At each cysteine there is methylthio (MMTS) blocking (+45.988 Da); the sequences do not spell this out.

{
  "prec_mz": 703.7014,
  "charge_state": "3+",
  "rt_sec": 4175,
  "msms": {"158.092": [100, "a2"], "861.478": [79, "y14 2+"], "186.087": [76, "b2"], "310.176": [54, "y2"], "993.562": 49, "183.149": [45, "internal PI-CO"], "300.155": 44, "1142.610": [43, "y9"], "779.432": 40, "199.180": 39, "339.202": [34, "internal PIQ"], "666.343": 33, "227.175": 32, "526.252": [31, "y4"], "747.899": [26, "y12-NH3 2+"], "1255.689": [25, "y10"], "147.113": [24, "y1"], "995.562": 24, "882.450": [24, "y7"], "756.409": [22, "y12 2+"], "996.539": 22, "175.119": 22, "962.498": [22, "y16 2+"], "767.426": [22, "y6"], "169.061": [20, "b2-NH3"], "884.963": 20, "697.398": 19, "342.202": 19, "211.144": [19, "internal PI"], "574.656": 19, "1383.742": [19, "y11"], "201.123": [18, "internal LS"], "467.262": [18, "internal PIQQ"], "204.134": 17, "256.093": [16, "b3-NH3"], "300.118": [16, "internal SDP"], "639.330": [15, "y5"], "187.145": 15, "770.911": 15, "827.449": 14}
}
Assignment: NASDPIQQLFLDKLSEYK
Confidence: 0.99
Cleavages seen: 12 of 17
Order not shown by the fragments: N1-A2, S3-D4, P5-I6, F10-L11, S15-E16

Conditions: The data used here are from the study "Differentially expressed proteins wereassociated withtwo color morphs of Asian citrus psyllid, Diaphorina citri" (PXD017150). The analysed material came from Diaphorina citri. Proteins were cut into peptides with trypsin. For these measurements the instrument was Q Exactive.